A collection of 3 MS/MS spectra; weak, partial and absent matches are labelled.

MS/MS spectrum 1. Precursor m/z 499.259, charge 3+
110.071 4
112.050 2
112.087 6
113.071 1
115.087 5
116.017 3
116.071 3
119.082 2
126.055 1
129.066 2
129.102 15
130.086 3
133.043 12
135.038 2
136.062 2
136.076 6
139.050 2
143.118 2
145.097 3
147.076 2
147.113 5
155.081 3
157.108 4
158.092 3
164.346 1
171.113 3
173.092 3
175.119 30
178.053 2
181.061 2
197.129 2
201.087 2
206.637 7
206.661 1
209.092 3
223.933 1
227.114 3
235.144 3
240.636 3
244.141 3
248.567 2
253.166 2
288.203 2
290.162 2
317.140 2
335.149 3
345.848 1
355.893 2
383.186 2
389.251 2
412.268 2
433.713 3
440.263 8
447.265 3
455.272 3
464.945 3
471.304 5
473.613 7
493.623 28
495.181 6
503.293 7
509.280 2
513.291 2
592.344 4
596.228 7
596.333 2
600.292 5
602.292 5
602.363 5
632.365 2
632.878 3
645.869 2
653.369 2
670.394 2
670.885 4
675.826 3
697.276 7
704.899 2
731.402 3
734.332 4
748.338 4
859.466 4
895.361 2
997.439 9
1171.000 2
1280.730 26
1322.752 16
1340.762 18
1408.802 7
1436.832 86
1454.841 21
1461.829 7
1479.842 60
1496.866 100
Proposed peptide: KQNHEQEVNTLR
Estimated confidence: high
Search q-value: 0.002
Fragment ions:
* 110.071 = Imm-H
* 112.087 = Imm-R-NH3
* 157.108 = y1-H2O
* 158.092 = y1-NH3
* 175.119 = y1
* 288.203 = y2
* 383.186 = b6^2
* 389.251 = y3
* 503.293 = y4
* 602.363 = y5
* 675.826 = y11-NH3^2
* 731.402 = y6
* 748.338 = b6-NH3
* 859.466 = y7

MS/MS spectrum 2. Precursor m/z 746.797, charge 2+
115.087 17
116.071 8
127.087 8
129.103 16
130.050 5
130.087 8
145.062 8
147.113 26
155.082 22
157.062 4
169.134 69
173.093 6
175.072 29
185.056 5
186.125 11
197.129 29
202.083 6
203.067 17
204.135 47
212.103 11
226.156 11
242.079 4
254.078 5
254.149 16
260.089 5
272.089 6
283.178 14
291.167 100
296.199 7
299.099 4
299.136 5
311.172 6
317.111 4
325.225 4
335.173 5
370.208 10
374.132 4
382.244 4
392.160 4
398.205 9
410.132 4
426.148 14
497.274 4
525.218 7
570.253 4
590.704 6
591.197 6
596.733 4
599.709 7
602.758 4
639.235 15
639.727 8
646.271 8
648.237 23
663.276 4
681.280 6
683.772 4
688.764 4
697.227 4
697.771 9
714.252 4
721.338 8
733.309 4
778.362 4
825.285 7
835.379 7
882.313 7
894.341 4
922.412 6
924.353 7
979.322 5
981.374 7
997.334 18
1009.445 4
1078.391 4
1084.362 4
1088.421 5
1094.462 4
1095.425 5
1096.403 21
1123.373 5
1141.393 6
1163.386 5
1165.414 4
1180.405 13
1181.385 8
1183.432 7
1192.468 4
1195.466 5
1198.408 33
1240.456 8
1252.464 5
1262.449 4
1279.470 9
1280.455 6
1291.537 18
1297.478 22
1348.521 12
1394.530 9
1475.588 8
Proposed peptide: no confident match

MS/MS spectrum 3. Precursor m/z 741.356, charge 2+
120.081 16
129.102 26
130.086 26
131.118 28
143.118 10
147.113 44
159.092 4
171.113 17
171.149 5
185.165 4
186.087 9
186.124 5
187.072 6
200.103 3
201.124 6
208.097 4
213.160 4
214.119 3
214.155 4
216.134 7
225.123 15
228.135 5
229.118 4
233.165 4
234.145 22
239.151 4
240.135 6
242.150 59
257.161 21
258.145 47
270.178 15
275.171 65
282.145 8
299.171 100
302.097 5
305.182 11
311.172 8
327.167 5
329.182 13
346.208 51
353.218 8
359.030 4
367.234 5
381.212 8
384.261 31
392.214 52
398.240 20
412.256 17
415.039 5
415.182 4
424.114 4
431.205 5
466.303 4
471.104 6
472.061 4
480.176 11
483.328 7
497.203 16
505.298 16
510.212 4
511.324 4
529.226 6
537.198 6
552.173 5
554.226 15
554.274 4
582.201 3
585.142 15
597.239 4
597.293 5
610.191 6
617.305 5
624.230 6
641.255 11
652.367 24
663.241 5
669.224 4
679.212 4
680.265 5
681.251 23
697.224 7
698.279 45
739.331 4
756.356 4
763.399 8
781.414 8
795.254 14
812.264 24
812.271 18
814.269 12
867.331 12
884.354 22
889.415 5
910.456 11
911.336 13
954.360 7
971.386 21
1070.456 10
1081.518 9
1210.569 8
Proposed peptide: LQGIVSWGSGC(triox)AQK
Estimated confidence: high
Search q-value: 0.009 | Protein's organism: Bos taurus
Fragment ions:
* 129.102 = y1-H2O
* 130.086 = y1-NH3
* 143.118 = int(GI-CO)
* 147.113 = y1
* 159.092 = Imm-W
* 171.113 = int(GI)
* 185.165 = int(IV-CO)
* 186.087 = int(QG)
* 200.103 = int(AQ)
* 213.160 = int(IV)
* 214.155 = a2
* 225.123 = b2-NH3
* 242.150 = b2
* 257.161 = y2-H2O
* 258.145 = y2-NH3
* 275.171 = y2
* 282.145 = b3-NH3
* 299.171 = b3
* 329.182 = y3-NH3
* 346.208 = y3
* 384.261 = a4
* 398.240 = int(QGIV)
* 412.256 = b4
* 480.176 = y4-NH3
* 483.328 = a5
* 497.203 = y4
* 511.324 = b5
* 537.198 = y5-NH3
* 554.226 = y5
* 624.230 = y6-NH3
* 641.255 = y6
* 680.265 = y7-H2O
* 681.251 = y7-NH3
* 698.279 = y7
* 867.331 = y8-NH3
* 884.354 = y8
* 954.360 = y9-NH3
* 971.386 = y9
* 1070.456 = y10

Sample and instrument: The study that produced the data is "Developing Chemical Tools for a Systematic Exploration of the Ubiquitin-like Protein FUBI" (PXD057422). Organism of origin: Homo sapiens. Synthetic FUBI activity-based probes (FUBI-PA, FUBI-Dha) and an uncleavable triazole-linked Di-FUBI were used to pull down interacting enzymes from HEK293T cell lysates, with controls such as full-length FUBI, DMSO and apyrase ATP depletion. Protein cleavage by trypsin. Acquisition was done on Orbitrap Exploris 480. Fragment peaks have been charge-reduced to 1+ wherever their charge could be determined.